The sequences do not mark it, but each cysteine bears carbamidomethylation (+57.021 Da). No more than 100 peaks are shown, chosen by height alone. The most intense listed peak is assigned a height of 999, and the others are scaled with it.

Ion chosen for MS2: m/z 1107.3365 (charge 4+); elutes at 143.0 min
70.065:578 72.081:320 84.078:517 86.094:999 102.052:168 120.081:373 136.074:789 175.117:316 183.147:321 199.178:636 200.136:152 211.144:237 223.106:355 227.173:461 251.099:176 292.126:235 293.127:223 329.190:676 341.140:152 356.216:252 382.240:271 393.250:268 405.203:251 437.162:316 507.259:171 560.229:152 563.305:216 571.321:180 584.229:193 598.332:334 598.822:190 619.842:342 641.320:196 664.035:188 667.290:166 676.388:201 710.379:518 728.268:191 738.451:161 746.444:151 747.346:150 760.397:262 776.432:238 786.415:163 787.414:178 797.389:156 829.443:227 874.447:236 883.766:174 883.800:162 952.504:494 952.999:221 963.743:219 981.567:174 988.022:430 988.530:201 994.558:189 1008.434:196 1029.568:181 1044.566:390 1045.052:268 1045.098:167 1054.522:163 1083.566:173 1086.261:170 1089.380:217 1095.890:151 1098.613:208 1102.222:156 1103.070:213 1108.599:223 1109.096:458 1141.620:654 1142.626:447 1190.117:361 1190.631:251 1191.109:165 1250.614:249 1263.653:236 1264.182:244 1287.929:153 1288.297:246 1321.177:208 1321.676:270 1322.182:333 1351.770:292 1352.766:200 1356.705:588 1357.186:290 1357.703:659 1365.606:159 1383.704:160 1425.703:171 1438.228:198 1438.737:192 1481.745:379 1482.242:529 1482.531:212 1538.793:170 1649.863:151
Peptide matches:
1. LLEPIK(+43.01)EQFPIISYADFYQLAGVVAVEVTGGPEVPFHPGR 0.40
Observed mass: 4425.317 Da
Ions assigned: 86.094 L/I immonium, 136.074 Y immonium, 329.190 y3, 1357.703 y37^3, 1141.620 b9, 199.178 a2, 1356.705 y26^2, 70.065 P immonium, 1482.242 y28^2 iso1, 710.379 y6, 952.504 y19^2, 227.173 b2, 1142.626 b9 iso1, 988.022 y20^2, 1044.566 y21^2, 1481.745 y28^2, 120.081 F immonium, 1190.117 y23^2, 619.842 b10^2, 1322.182 y25^2 iso2, 72.081 V immonium, 175.117 y1, 1351.770 b11, 1321.676 y25^2 iso1, 356.216 b3, 1250.614 y12, 776.432 b13^2, 211.144 internal-PI, 874.447 y17^2, 1263.653 y24^2, 952.999 y19^2 iso1, 1103.070 p-NH3^4, 1321.177 y25^2, 988.530 y20^2 iso1, 676.388 b11^2, 1352.766 b11 iso1, 1438.228 y27^2, 1438.737 y27^2 iso1, 994.558 b8, 571.321 b9^2, 786.415 internal-PIK(+43.01)EQF, 1095.890 y31^3

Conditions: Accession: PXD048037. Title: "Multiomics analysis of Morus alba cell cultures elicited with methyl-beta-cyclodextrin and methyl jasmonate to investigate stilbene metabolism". In terms of species, the sample is from Morus alba. The digest was prepared with trypsin. Run on 6550 iFunnel Q-TOF LC/MS, fragmented with CID.